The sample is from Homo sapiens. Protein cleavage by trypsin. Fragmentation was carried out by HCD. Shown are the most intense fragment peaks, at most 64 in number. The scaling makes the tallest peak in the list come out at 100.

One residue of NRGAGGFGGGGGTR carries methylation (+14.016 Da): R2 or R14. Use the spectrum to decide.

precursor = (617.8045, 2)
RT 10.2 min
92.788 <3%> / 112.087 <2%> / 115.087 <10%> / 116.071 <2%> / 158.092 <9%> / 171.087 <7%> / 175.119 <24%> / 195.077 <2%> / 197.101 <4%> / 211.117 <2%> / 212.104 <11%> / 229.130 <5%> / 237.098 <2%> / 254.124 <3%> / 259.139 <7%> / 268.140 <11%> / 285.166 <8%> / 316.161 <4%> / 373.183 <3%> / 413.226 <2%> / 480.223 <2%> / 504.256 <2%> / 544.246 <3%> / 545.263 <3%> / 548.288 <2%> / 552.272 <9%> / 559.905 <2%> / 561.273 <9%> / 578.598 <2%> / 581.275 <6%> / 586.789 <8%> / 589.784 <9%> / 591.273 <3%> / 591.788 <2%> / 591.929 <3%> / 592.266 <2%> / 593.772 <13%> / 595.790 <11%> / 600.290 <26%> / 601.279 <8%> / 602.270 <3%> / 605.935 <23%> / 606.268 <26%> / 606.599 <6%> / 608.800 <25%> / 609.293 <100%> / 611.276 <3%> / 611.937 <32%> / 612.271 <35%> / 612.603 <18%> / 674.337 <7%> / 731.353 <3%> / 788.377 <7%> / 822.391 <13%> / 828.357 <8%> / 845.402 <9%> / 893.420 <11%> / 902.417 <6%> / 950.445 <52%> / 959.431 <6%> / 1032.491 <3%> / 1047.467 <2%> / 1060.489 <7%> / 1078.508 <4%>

It is on R2, making the peptide NR(+14.02)GAGGFGGGGGTR. On the basis of y1 at 175.119, y10 at 822.391 and y12 at 950.445, the site that fits is R2, not R14.

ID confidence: high
Peak assignments: {"112.087": "immonium R-17", "158.092": "y1-17", "175.119": "y1", "259.139": "y2-17", "268.140": "b2-17", "285.166": "b2", "316.161": "y3-17", "373.183": "y4-17", "413.226": "b4", "480.223": "b12^2", "504.256": "y6", "544.246": "y7-17", "552.272": "y13-17^2", "561.273": "y7", "608.800": "precursor-18^2", "609.293": "precursor-17^2", "674.337": "b7", "731.353": "b8", "788.377": "b9", "822.391": "y10", "845.402": "b10", "893.420": "y11", "902.417": "b11", "950.445": "y12", "959.431": "b12", "1032.491": "a13", "1060.489": "b13"}